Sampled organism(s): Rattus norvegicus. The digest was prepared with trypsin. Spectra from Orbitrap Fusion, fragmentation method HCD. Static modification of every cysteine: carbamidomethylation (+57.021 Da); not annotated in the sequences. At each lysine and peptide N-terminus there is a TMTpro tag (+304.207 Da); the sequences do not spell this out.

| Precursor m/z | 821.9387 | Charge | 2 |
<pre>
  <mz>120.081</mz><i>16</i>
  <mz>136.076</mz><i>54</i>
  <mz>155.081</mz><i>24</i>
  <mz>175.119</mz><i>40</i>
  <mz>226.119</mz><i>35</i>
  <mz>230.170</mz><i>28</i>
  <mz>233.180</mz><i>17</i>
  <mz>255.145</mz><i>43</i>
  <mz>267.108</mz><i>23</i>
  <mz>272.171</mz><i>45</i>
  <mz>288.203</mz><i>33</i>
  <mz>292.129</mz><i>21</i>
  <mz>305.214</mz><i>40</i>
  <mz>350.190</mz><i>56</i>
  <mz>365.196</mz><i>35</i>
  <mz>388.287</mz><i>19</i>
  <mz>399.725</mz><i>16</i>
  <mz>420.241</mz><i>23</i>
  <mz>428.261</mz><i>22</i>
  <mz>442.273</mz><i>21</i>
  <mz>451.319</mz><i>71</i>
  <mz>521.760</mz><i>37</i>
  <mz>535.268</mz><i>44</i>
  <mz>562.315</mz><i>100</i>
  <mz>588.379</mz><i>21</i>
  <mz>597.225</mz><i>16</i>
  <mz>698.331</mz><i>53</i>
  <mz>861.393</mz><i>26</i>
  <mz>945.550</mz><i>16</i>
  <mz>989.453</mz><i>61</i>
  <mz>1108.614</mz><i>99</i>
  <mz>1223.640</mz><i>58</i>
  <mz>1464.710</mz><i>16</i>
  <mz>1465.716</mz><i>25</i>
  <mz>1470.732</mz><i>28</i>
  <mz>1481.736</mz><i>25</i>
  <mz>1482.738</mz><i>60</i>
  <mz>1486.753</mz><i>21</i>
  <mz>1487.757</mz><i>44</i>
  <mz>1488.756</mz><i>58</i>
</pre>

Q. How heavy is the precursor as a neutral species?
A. 1641.863 Da, found by subtracting 1.00728 from the m/z and multiplying the difference by 2.

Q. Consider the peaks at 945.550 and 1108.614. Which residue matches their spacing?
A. The step is 163.064; tyrosine (Y) has residue mass 163.063 and matches it.

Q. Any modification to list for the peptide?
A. No, none to report.

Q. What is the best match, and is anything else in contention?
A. DDYYQILGVPR (prob. 0.99)

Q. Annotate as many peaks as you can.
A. 1108.614: y9 | 989.453: b5 | 1223.640: y10 | 136.076: imm. Y | 698.331: b3 | 272.171: y2 | 535.268: b2 | 255.145: y2-NH3 | 305.214: tag ion | 175.119: y1 | 861.393: b4 | 420.241: b1 | 428.261: y4 | 945.550: y8

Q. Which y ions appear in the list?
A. y1, y2, y4, y8, y9 and y10.